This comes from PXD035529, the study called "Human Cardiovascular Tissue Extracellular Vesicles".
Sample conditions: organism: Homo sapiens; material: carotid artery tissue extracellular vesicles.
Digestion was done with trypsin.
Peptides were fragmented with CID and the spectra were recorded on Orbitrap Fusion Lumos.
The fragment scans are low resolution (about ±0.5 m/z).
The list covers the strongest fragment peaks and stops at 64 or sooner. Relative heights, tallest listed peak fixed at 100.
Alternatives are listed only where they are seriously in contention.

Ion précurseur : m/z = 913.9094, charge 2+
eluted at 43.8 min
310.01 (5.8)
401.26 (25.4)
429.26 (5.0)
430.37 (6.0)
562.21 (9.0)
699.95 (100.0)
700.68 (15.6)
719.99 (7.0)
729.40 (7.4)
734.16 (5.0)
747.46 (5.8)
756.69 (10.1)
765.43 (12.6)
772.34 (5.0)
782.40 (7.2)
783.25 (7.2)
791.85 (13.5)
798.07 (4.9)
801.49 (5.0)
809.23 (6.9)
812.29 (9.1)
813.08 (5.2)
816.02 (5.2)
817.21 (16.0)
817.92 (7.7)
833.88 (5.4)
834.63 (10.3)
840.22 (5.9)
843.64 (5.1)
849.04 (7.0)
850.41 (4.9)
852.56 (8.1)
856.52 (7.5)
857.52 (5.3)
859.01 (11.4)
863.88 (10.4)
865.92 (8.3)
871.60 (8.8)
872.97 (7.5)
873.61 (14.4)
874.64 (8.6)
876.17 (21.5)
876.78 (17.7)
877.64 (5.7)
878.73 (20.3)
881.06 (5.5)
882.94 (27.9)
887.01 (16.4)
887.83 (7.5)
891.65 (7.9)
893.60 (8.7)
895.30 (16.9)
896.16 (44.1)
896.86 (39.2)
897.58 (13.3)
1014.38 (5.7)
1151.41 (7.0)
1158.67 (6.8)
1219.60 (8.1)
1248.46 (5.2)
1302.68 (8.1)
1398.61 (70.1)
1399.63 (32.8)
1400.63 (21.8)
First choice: AEDIPQM(+31.99)DDAFSQTVK (40%)
Fragment ions: y5 562.21; y8 +DAF 895.30; y12 1398.61; y12^2 699.95; y13^2 +I 756.69; y15^2 +ED 878.73; b4 429.26; b7 +PQM(+31.99) 817.21; b11-NH3 1248.46; a4 401.26; y12 isotope 1399.63